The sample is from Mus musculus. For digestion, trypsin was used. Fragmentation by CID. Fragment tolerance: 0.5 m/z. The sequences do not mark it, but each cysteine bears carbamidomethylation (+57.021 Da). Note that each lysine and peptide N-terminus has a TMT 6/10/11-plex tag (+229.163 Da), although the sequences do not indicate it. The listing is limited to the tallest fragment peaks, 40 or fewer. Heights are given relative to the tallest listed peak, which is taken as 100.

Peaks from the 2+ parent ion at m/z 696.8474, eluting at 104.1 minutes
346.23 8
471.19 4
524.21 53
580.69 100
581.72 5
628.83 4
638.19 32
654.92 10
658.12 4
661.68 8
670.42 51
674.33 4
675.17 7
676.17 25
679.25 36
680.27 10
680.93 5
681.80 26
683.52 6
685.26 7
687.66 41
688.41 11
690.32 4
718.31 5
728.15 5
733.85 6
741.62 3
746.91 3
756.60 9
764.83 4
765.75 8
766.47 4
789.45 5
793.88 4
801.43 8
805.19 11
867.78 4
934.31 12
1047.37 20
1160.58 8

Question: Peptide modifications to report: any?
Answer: No, none to report.

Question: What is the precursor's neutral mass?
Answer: 1391.680 Da, from (m/z − 1.00728) × 2.

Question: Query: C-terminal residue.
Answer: Valine (V).

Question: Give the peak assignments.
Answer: 346.23 -> y3 +LDV, 676.17 -> b5, 805.19 -> b6 +E, 934.31 -> b7 +E, 1047.37 -> b8 +I, 1160.58 -> b9 +L, 658.12 -> b5-H2O, 687.66 -> prec-H2O^2+

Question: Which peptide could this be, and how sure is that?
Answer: {"CGGTAEEILDV": "near certain, 99%"}